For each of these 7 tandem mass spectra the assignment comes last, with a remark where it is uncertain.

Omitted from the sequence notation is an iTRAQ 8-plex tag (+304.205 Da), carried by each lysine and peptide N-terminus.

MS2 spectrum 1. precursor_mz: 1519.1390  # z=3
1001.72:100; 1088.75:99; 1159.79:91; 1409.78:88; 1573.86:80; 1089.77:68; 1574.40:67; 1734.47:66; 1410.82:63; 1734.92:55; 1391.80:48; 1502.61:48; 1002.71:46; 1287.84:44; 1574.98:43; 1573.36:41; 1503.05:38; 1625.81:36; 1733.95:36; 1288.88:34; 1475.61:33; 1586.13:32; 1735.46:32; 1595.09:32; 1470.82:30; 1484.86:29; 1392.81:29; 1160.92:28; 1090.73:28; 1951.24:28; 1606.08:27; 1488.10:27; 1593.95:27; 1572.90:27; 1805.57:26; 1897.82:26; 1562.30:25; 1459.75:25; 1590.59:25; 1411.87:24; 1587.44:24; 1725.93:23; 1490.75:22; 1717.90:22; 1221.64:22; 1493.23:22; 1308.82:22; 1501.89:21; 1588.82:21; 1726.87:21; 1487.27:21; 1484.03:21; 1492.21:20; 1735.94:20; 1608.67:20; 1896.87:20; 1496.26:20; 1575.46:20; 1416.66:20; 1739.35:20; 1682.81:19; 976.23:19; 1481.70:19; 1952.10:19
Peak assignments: y6 (1001.72) | y7 (1088.75) | y8 (1159.79) | y9 (1287.84) | y11 (1501.89) | y25 2+ (1496.26) | y27 2+ (1573.36) | b9 (1221.64) | b10 (1308.82) | b11 (1409.78) | b16 (1896.87) | b26 2+ (1470.82) | b31 2+ (1733.95) | y11-H2O (1484.03) | y6 isotope (1002.71) | y7 isotope (1089.77) | y8 isotope (1160.92) | y9 isotope (1288.88) | b11 isotope (1410.82) | b16 isotope (1897.82)
Peptide call: SLLSTGDENSTPGDAFGEMVTSPLTQLTLQASPLQIVK isolated at M+1 (85%)
Molecular formula: C185[13C]14H329N49[15N]2O67S; Monoisotopic mass: 4553.4036 Da; Bonds covered: 11 of 37

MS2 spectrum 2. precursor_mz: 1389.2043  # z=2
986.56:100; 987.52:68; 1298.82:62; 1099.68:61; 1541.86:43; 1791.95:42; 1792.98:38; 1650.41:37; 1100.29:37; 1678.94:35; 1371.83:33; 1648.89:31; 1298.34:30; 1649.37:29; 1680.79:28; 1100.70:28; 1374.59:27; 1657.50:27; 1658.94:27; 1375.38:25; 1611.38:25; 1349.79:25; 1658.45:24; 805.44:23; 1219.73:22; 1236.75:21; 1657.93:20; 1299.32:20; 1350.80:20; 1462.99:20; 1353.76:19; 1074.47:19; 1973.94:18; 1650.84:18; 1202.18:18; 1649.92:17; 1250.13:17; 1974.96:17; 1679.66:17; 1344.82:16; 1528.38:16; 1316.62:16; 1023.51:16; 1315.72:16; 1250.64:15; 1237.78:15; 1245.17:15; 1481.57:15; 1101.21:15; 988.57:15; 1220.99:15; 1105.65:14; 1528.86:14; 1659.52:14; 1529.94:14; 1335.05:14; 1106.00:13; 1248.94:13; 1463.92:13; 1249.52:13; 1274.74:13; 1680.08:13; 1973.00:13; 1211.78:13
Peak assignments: y8 (986.56) | y9 (1099.68) | y10 (1236.75) | y11 (1349.79) | y12 (1462.99) | y16 (1973.00) | b4 (805.44) | b6 (1023.51) | b8 (1315.72) | b10 (1541.86) | b11 (1678.94) | b12 (1791.95) | y8 isotope (987.52) | y10 isotope (1237.78) | b8 isotope (1316.62) | y11 isotope (1350.80) | y12 isotope (1463.92) | b12 isotope (1792.98) | y16 isotope (1973.94)
Peptide call: EQQN(+0.98)AFYEILHLPNLTEEQR (50%); else EQ(+0.98)QNAFYEILHLPNLTEEQR (20%); else EQQ(+0.98)NAFYEILHLPNLTEEQR (20%)

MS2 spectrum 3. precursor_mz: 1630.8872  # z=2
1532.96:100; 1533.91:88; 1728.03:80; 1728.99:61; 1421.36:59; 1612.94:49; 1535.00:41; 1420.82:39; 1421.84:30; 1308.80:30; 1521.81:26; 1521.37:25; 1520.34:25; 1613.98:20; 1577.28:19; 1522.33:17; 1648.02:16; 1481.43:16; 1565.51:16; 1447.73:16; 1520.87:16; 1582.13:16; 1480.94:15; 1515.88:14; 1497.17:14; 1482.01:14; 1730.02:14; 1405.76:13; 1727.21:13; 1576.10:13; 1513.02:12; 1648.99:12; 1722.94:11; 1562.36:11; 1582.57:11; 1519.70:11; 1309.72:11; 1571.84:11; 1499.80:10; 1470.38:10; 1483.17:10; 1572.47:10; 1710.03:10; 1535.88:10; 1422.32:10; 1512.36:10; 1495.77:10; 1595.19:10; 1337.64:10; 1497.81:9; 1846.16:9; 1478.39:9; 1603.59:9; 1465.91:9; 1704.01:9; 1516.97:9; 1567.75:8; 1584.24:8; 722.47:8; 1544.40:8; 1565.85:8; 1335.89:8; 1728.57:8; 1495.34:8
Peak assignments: y4 (722.47) | y12 (1532.96) | y13 (1648.02) | y21 2+ (1420.82) | b8 (1497.81) | b9 (1612.94) | b10 (1728.03) | y12-NH3 (1515.88) | b8-NH3 (1480.94) | b10-H2O (1710.03) | y12-NH3 isotope (1516.97) | y12 isotope (1533.91) | b9 isotope (1613.98) | y13 isotope (1648.99)
Peptide call: N(+0.98)GFIQSLKDDPSQSANLLAEAK isolated at M+1 (30%); else N(+0.98)GFIQSLKDDPSQ(+0.98)SANLLAEAK (10%); else N(+0.98)GFIQSLKDDPSQSAN(+0.98)LLAEAK (5%)

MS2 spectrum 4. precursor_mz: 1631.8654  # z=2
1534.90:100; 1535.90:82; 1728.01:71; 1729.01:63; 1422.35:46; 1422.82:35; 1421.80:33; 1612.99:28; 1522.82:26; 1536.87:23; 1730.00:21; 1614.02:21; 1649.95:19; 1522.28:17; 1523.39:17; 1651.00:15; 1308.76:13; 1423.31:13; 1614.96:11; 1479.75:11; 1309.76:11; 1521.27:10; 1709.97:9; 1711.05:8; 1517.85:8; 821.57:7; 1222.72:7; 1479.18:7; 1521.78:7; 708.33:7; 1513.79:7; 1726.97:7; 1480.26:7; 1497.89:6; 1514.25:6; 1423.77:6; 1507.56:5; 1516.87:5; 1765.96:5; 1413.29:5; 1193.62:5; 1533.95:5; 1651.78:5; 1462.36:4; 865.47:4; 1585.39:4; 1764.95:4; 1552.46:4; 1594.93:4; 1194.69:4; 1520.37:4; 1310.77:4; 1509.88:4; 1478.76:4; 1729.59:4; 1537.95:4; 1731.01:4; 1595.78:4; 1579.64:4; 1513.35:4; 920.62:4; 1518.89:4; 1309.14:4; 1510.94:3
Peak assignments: y4 (708.33) | y5 (821.57) | y6 (920.62) | y9 (1222.72) | y12 (1534.90) | y13 (1649.95) | y14 (1764.95) | y21 2+ (1421.80) | b5 (865.47) | b8 (1497.89) | b9 (1612.99) | b10 (1728.01) | y12-H2O (1516.87) | y12-NH3 (1517.85) | b8-H2O (1479.75) | b9-H2O (1594.93) | b10-H2O (1709.97) | y12-NH3 isotope (1518.89) | y12 isotope (1535.90) | b9-H2O isotope (1595.78) | b9 isotope (1614.02) | y13 isotope (1651.00) | b10 isotope (1729.01) | y14 isotope (1765.96)
Peptide call: N(+0.98)GFIQSLKDDPSQSTNVLGEAK isolated at M+1 (70%); else N(+0.98)GFIQSLKDDPSQ(+0.98)STNVLGEAK (10%)

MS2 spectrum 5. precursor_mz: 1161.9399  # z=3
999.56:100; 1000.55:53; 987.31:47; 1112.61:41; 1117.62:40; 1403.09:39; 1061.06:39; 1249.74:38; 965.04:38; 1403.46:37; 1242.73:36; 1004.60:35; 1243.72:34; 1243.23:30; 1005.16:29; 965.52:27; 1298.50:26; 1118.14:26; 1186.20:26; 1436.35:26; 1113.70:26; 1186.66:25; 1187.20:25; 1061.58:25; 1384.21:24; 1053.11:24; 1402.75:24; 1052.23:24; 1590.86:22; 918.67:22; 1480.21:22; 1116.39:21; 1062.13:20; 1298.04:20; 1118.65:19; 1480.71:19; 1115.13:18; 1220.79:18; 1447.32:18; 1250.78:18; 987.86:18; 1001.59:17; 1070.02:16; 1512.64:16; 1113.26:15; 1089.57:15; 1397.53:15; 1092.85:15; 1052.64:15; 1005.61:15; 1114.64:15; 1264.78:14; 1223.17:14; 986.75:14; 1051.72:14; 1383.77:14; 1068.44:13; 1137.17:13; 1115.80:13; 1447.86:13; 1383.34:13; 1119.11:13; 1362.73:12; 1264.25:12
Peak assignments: y8 (999.56) | y9 (1112.61) | y10 (1249.74) | y11 (1362.73) | b6 (1383.77) | b11 2+ (1004.60) | b13 2+ (1117.62) | b14 2+ (1186.20) | b15 2+ (1242.73) | b21 2+ (1590.86) | b12 2+ or b21 3+ (1061.06) | y8 isotope (1000.55) | y10 isotope (1250.78)
Peptide call: FNKEQQNAFYEILHLPNLNEEQR isolated at M+1 (85%)
Molecular formula: C142[13C]14H240N42[15N]2O46; Monoisotopic mass: 3481.8204 Da; Bonds covered: 7 of 22

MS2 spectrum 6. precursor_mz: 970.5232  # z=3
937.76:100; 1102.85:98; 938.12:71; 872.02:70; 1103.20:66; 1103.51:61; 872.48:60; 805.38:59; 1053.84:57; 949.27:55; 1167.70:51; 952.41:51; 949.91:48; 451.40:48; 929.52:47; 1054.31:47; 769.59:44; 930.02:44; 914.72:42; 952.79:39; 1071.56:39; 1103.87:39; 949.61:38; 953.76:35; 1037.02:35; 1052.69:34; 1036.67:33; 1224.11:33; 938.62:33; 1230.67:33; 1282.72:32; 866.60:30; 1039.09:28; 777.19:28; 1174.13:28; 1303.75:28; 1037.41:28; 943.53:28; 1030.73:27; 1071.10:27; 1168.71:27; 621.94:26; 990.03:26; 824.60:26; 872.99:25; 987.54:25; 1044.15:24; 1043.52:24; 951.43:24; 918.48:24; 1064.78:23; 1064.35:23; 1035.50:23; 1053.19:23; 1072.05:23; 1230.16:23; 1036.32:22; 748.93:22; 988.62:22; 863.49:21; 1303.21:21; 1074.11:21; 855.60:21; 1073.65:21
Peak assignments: y1 (451.40) | y4 (824.60) | y5 (937.76) | y6 (1052.69) | y7 (1167.70) | y8 (1282.72) | y16 2+ (1071.10) | b4 (769.59) | b5 (866.60) | b8 2+ (621.94) | b13 2+ (872.02) | b14 2+ (929.52) | b16 2+ (1043.52) | b19 2+ (1230.16) | y10 2+ or b11-H2O 2+ (748.93) | y7 isotope (1168.71)
Peptide call: IITHPNFN(+0.98)GNTLDN(+0.98)DIM(+15.99)LIK (80%); else IITHPN(+0.98)FNGNTLDN(+0.98)DIM(+15.99)LIK (15%); else IITHPNFNGN(+0.98)TLDN(+0.98)DIM(+15.99)LIK (5%)

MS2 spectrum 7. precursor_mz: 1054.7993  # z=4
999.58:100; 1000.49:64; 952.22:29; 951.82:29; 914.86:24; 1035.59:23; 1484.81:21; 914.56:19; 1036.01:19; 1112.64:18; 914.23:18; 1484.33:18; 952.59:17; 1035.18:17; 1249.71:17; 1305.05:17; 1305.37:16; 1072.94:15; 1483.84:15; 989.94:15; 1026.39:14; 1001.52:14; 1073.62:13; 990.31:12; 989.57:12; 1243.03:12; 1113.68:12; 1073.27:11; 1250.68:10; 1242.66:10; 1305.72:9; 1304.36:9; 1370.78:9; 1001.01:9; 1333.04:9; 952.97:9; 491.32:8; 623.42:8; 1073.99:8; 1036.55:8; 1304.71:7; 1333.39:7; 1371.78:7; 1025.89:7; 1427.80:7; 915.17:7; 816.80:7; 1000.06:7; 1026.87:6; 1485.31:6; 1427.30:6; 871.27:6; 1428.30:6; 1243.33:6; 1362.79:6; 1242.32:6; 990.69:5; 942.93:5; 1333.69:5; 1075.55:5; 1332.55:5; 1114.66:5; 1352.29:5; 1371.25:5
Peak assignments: y8 (999.58) | y9 (1112.64) | y10 (1249.71) | y11 (1362.79) | y20 2+ (1243.03) | y25 3+ (1242.66) | b2 (491.32) | b15 2+ (1370.78) | b15 3+ (914.56) | b16 2+ (1427.30) | b16 3+ (952.22) | b17 2+ (1483.84) | b17 3+ (989.94) | b18 3+ (1035.59) | b19 3+ (1073.27) | b25 3+ (1305.37) | y9 isotope (1113.68) | y10 isotope (1250.68)
Peptide call: ADNKFNKEQQNAFYEILHLPNLNEEQR isolated at M+1 (20%); else ADNKFN(+0.98)KEQQNAFYEILHLPNLNEEQR (20%); else ADN(+0.98)KFNKEQQNAFYEILHLPNLNEEQR (15%); else ADNKFNKEQ(+0.98)QNAFYEILHLPNLNEEQR (10%)

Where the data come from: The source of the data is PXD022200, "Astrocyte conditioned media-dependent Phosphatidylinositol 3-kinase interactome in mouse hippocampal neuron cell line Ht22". Source organism: Mus musculus. Sample conditions: strain: Ht22; material: cells; extract: PI3K p85 immunoprecipitate; mixed channels: astrocyte conditioned media x3, cell-free media x3, blocking-peptide negative control. Digestion enzyme: trypsin. Setup: Orbitrap Fusion, CID. Low-resolution MS/MS; allow 0.5 m/z on fragment masses.